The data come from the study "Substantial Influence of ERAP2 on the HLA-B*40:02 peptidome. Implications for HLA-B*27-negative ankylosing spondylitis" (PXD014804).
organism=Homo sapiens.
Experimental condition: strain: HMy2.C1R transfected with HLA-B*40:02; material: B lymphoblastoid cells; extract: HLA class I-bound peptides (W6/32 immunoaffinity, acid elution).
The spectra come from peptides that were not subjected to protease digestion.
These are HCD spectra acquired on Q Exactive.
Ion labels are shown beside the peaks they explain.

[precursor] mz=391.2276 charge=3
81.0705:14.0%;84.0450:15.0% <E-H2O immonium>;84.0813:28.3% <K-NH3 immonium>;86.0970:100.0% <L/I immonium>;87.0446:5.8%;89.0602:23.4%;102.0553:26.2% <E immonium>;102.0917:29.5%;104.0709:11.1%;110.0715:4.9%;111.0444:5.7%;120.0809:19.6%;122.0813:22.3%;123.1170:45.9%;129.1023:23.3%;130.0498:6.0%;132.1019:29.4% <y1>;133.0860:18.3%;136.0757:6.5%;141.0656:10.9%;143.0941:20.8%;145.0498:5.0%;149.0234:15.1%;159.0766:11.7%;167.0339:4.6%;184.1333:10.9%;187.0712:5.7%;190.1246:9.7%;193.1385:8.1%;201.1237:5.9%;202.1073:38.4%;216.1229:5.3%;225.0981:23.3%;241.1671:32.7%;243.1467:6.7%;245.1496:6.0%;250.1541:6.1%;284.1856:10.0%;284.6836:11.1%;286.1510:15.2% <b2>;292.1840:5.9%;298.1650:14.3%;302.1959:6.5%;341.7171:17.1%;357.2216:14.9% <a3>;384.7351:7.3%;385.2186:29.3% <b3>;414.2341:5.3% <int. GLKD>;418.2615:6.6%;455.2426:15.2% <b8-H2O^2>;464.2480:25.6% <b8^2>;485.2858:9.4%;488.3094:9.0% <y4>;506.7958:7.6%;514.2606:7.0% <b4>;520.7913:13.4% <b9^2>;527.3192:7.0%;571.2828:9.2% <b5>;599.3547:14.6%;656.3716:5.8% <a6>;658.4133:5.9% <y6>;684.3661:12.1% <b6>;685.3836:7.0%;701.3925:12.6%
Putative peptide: REVEGLKDLL
ID confidence: almost certain
Modified residues: none; Formula: C51H90N14O17; Calculated mass: 1170.6608 Da; Mass error: +0.1 ppm; Intensity explained: 38%; Protein match: Rho guanine nucleotide exchange factor 2 (ARHGEF2, Q92974)